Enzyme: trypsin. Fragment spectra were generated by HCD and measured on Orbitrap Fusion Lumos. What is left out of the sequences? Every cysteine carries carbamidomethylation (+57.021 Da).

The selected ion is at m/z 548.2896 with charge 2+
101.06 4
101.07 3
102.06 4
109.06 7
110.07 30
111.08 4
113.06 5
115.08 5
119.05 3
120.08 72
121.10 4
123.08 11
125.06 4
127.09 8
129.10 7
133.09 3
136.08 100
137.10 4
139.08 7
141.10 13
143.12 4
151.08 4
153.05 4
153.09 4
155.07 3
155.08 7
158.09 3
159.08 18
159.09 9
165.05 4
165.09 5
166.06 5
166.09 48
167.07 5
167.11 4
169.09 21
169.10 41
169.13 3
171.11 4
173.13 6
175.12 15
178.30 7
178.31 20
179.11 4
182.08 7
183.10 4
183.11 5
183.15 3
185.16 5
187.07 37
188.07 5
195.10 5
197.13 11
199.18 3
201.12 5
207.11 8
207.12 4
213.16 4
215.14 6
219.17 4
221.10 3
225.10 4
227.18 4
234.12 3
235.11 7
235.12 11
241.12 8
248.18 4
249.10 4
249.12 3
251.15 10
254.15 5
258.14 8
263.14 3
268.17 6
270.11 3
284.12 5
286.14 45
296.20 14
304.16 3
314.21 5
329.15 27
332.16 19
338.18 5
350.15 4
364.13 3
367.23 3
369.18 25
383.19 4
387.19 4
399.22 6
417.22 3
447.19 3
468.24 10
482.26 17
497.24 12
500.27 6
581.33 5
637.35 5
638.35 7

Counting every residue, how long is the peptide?
The peptide has 10 residues.

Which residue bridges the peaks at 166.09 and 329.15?
Subtraction gives 163.06, which matches the residue mass of tyrosine (Y) (163.06).

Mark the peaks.
y1: 166.09
y2: 329.15
y4: 497.24
b2: 187.07
b3: 286.14
b4: 399.22
b5: 500.27
b5-H2O: 482.26
b6-H2O: 581.33
a2: 159.08
a3: 258.14
int PA-CO: 141.10
int AV-CO: 143.12
int PA: 169.10
int VP-CO: 169.13
int AV: 171.11
int TV-CO: 173.13
int TV-H2O: 183.11
int VI-CO: 185.16
int VP: 197.13
int TV: 201.12
int AY-CO: 207.11
int VI: 213.16
int IT: 215.14
int AY: 235.11
int VPA: 268.17
int VIT-H2O: 296.20
int VIT: 314.21
int PAY: 332.16
F immonium: 120.08
Y immonium: 136.08

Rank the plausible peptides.
  DAVITVPAYF - very high

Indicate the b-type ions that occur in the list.
b2, b3, b4 and b5.

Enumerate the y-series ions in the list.
y1, y2 and y4.